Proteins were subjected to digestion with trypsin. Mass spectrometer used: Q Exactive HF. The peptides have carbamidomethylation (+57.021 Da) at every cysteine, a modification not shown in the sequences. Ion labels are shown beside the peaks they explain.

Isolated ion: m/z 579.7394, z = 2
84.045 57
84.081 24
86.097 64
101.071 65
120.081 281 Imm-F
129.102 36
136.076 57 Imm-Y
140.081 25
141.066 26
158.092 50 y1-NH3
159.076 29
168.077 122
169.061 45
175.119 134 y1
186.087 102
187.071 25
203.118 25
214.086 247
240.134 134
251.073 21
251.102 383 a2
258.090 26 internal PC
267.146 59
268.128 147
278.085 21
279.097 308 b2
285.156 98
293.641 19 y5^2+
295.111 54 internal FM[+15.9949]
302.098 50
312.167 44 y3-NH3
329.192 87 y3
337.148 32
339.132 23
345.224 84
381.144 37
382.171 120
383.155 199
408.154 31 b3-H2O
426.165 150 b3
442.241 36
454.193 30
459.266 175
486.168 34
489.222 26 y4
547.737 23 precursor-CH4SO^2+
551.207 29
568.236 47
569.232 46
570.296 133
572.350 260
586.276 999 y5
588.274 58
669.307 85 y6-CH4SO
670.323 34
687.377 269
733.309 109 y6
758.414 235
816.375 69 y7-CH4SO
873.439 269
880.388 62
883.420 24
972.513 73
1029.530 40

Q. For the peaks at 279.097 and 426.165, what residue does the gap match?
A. The peaks are 147.068 apart, matching phenylalanine (F) with residue mass 147.068.

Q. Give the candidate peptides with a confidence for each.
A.
1. DYFM[+15.9949]PCPGR (99%)
Further peaks fit a co-eluting peptide: QGVDADINGLR, charge 2, m/z 579.30; its peaks: 186.087 -> b2, 285.156 -> b3, 345.224 -> y3, 459.266 -> y4, 572.350 -> y5, 687.377 -> y6, 758.414 -> y7, 873.439 -> y8, 972.513 -> y9, 1029.530 -> y10